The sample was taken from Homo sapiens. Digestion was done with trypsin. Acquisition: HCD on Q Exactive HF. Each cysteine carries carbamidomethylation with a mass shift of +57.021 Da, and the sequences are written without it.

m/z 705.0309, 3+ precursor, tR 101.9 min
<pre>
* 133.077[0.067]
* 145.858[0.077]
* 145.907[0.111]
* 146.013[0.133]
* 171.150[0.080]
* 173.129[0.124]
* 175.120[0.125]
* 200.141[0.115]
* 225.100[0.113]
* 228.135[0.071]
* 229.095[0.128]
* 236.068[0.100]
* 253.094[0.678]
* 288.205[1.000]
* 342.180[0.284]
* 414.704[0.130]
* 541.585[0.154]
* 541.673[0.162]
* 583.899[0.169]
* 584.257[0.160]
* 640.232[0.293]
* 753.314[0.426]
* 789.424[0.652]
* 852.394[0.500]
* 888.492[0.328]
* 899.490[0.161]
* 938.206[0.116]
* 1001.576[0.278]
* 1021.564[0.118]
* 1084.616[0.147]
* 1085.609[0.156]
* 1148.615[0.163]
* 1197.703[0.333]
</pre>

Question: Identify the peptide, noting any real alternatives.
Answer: DHADSNIVIM[Oxidation]LVGNKSDLR
Chance of being right: 99%

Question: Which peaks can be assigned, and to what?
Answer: y1 = 175.120, int(NI-CO) = 200.141, a2 = 225.100, int(NI) = 228.135, b2 = 253.094, y2 = 288.205, b6 = 640.232, b7 = 753.314, y7 = 789.424, b8 = 852.394, y8 = 888.492, y9 = 1001.576, y10-CH4SO = 1084.616, y10 = 1148.615, y11-CH4SO = 1197.703